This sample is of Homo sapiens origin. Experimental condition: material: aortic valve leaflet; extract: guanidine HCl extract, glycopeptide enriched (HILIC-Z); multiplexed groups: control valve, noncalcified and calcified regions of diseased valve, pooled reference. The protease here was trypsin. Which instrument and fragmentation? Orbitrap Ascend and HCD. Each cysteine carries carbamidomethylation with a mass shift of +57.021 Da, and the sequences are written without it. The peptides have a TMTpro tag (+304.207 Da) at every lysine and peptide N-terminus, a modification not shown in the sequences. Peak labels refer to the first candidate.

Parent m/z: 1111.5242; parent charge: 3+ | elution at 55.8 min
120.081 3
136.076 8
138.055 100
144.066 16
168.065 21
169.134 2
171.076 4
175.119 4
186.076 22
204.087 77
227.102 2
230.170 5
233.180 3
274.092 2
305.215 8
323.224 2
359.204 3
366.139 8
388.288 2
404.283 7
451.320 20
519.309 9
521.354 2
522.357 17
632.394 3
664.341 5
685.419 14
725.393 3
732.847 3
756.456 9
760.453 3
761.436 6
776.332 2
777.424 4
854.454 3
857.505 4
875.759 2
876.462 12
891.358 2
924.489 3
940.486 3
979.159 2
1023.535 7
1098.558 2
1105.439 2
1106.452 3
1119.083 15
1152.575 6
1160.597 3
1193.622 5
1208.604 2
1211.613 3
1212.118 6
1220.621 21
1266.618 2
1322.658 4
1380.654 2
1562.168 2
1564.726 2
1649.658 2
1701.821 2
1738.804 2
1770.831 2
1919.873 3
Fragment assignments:
- 451.320: y1
- 522.357: y2
- 685.419: y3
- 756.456: y4
- 857.505: y5
- 404.283: b1
- 519.309: b2
- 632.394: b3
- 761.436: b4
- 876.462: b5
- 1023.535: b6
- 1152.575: b7
- 1266.618: b8
- 1380.654: b9
- 1701.821: y12-NH3
- 138.055: ox HexNAc fragment
- 144.066: ox HexNAc fragment
- 168.065: ox HexNAc-2H2O
- 186.076: ox HexNAc-H2O
- 204.087: ox HexNAc
- 366.139: ox HexHexNAc
- 1119.083: Y0²⁺
- 1220.621: Y1²⁺
- 120.081: imm F
- 136.076: imm Y
- 305.215: whole tag
What it could be:
- VDLEDFEN(HexNAc3Hex3)NTAYAK (prob. 0.90)
PTMs: an N-glycan of composition HexNAc3Hex3 on N8; Chemical formula: C129[13C]14H224N22[15N]4O63; Mass error: +1.0 ppm; Share of listed intensity explained: 79%; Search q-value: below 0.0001; Protein match: Microfibril-associated glycoprotein 4 (MFAP4, P55083); Stretches of unproven order: none